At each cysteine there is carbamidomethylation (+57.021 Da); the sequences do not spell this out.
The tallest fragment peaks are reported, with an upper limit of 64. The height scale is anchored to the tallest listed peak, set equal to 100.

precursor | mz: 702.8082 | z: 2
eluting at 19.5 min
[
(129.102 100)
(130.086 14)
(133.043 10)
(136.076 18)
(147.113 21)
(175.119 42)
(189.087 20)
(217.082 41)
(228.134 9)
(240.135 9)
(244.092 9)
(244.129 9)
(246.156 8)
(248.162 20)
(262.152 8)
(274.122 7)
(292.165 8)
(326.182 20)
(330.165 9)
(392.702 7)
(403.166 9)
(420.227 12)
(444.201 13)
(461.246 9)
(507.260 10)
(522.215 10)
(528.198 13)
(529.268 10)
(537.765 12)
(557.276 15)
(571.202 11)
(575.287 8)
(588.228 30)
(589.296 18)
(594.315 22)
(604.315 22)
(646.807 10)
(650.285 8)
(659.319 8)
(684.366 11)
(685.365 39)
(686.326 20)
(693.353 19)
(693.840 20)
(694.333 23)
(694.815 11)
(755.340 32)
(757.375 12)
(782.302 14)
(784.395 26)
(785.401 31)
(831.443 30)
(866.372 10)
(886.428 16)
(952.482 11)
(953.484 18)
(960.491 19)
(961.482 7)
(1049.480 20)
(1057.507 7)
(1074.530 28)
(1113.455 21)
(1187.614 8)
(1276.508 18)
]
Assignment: KYDDQPCSYTK
How sure: 99%
Modifications: only the fixed ones; Precursor mass error: -0.6 ppm; Intensity explained: 26%; Bonds covered: 6 of 10; Organism: Dicentrarchus labrax; Measured neutral mass: 1403.602 Da; Residues the ladder does not order: P6-Y9
Assigned peaks:
147.11 → y1
248.16 → y2
755.34 → y6
1113.46 → y9
1276.51 → y10
292.17 → b2
522.22 → b4
650.29 → b5
129.10 → y1-18
130.09 → y1-17
866.37 → y7-17
133.04 → imm(C(cam))
136.08 → imm(Y)

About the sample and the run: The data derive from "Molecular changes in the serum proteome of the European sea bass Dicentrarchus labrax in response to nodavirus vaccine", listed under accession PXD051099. organism=Dicentrarchus labrax. Sample conditions: material: blood serum. Proteolysis was carried out with trypsin. The mass spectrometer was Orbitrap Exploris 480.